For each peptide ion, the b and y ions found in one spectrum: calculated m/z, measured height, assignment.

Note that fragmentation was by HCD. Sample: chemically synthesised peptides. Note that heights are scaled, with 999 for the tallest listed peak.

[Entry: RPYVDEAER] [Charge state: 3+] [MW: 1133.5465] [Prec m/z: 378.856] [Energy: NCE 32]
- 175.119 [629] y1+
- 254.161 [480] b2+
- 304.162 [270] y2+
- 375.199 [509] y3+
- 417.224 [999] b3+
- 504.241 [330] y4+
- 516.293 [150] b4+
- 619.268 [500] y5+
- 631.320 [220] b5+
- 718.337 [30] y6+
- 760.362 [30] b6+

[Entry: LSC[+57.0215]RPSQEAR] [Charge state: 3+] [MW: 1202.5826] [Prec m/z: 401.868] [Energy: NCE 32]
- 175.119 [90] y1+
- 201.123 [20] b2+
- 246.156 [80] y2+
- 344.175 [10] y6++
- 375.199 [20] y3+
- 422.225 [40] y7++
- 502.241 [290] y8++
- 545.757 [999] y9++
- 590.289 [20] y5+
- 687.342 [220] y6+

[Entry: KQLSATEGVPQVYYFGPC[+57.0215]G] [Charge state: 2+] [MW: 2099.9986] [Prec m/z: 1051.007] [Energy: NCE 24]
- 236.070 [50] y2+
- 333.123 [619] y3+
- 370.245 [30] b3+
- 390.144 [669] y4+
- 457.277 [20] b4+
- 528.314 [40] b5+
- 537.213 [400] y5+
- 619.841 [20] b12++
- 629.362 [30] b6+
- 700.276 [240] y6+
- 701.372 [20] b13++
- 758.404 [90] b7+
- 782.904 [40] b14++
- 815.426 [50] b8+
- 856.438 [20] b15++
- 863.339 [150] y7+
- 884.949 [20] b16++
- 914.494 [999] b9+
- 962.408 [30] y8+
- 1011.547 [10] b10+
- 1139.605 [50] b11+
- 1187.519 [629] y10+
- 1238.674 [120] b12+
- 1343.609 [20] y12+
- 1401.737 [80] b13+
- 1564.801 [10] b14+

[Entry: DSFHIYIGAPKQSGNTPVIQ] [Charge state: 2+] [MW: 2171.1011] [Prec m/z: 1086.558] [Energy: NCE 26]
- 147.076 [100] y1+
- 260.160 [300] y2+
- 456.282 [859] y4+
- 487.194 [779] b4+
- 557.329 [100] y5+
- 600.278 [999] b5+
- 728.394 [30] y7+
- 763.341 [689] b6+
- 808.397 [30] b15++
- 815.426 [50] y8+
- 858.921 [200] b16++
- 876.425 [749] b7+
- 907.447 [110] b17++
- 911.994 [90] y17++
- 933.446 [240] b8+
- 943.484 [110] y9+
- 956.981 [859] b18++
- 985.528 [20] y18++
- 1004.484 [829] b9+
- 1013.523 [879] b19++
- 1029.044 [60] y19++
- 1071.579 [10] y10+
- 1101.536 [10] b10+
- 1168.632 [350] y11+
- 1229.631 [40] b11+
- 1239.669 [80] y12+
- 1296.691 [330] y13+
- 1357.690 [40] b12+
- 1409.775 [80] y14+
- 1444.722 [20] b13+
- 1572.838 [30] y15+

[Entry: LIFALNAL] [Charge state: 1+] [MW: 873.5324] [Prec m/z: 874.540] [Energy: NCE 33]
- 203.139 [50] y2+
- 227.175 [709] b2+
- 317.182 [100] y3+
- 374.244 [999] b3+
- 430.266 [30] y4+
- 445.281 [939] b4+
- 558.365 [70] b5+
- 672.408 [60] b6+
- 743.445 [140] b7+